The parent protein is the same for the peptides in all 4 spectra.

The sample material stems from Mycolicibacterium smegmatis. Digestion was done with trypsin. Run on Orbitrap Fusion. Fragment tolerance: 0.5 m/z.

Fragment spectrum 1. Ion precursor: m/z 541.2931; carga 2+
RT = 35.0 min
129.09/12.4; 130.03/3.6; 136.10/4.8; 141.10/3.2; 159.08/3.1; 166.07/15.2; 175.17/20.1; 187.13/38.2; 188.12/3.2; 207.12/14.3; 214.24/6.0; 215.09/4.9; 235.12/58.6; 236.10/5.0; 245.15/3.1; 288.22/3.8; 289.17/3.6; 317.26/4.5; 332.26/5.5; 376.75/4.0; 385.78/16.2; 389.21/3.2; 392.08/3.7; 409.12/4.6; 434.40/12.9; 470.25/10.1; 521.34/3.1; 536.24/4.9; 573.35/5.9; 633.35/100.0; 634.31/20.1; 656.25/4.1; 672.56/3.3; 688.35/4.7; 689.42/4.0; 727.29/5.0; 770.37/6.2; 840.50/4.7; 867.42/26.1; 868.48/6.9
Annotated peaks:
175.17 → y(1)
187.13 → a(2)
215.09 → b(2)
317.26 → y(5)^2
385.78 → y(6)^2
389.21 → y(3)
434.40 → y(7)^2
536.24 → y(4)
633.35 → y(5)
634.31 → y(5) isotope
770.37 → y(6)
867.42 → y(7)
868.48 → y(7) isotope
Likeliest peptide: TLPHPFVDR, probability 0.99

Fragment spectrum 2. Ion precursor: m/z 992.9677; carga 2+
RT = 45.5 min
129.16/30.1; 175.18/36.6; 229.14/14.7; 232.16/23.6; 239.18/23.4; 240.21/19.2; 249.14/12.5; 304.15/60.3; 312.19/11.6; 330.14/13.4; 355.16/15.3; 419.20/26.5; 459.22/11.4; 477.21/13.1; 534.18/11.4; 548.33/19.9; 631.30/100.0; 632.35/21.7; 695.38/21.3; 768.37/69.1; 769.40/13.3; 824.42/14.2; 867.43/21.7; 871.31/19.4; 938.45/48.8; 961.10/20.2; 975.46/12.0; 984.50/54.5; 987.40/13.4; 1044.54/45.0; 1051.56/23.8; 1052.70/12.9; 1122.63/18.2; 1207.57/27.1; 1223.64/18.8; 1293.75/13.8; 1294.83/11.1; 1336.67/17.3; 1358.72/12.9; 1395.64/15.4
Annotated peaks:
175.18 → y(1)
229.14 → b(2)
304.15 → y(2)
312.19 → b(3)-H2O
330.14 → b(3)
419.20 → y(3)
459.22 → b(4)-H2O
477.21 → b(4)
534.18 → y(4)
631.30 → y(5)
632.35 → y(5) isotope
768.37 → y(6)
769.40 → y(6) isotope
867.43 → y(7)
938.45 → y(8)
1051.56 → y(9)
1052.70 → y(9) isotope
1122.63 → y(10)
1223.64 → y(11)
1336.67 → b(13)-H2O
1395.64 → y(13)
Likeliest peptide: VETM(ox)LGDTAIAVHPDDER, probability 0.99

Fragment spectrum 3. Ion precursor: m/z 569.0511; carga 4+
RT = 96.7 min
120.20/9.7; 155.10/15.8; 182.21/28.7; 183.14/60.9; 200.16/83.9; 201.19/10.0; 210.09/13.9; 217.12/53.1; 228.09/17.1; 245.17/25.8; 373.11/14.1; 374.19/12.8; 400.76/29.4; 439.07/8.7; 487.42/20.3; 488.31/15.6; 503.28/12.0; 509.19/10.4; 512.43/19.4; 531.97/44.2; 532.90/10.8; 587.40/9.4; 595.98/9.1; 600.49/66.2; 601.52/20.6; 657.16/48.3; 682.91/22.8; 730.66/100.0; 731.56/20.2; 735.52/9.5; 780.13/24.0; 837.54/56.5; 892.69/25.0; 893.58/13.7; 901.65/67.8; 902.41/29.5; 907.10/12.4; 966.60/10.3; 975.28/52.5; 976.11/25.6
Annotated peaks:
120.20 → imm F
200.16 → a(2)
531.97 → y(9)^2
600.49 → y(10)^2
657.16 → y(11)^2
730.66 → y(12)^2
780.13 → y(13)^2
892.69 → y(7)
893.58 → y(7) isotope
901.65 → y(15)^2
975.28 → y(16)^2
Likeliest peptide: QVPFENVFLHGLIRDEFGR, probability 0.99

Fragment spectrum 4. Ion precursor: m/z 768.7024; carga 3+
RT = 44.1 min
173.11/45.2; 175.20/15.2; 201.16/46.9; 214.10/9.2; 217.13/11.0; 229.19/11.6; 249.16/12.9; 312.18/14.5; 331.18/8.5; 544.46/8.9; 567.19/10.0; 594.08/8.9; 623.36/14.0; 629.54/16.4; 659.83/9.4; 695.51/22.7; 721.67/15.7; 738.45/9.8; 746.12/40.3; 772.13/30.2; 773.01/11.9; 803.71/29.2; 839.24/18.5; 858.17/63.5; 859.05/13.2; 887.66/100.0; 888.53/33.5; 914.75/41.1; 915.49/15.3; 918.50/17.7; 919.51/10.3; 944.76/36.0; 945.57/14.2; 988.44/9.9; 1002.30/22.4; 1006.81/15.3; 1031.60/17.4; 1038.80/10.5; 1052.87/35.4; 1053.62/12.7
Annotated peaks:
175.20 → y(1)
201.16 → a(2)
229.19 → b(2)
312.18 → b(3)-H2O or y(4)^2
544.46 → y(8)^2
594.08 → y(9)^2
623.36 → y(4)
629.54 → y(10)^2
721.67 → y(12)^2
738.45 → y(5)
772.13 → y(13)^2
858.17 → y(15)^2
914.75 → y(16)^2
988.44 → y(17)^2
1038.80 → y(18)^2
Likeliest peptide: VETM(ox)LGDTAIAVHPDDERYR, probability 0.99

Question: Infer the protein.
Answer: Valine--tRNA ligase (valS, I7G5N8).

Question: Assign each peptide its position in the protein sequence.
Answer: VETMLGDTAIAVHPDDER (229-246), VETMLGDTAIAVHPDDERYR (229-248), TLPHPFVDR (254-262), QVPFENVFLHGLIRDEFGR (521-539).

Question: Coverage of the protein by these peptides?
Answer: Together they cover 48 out of 872 residues (6%).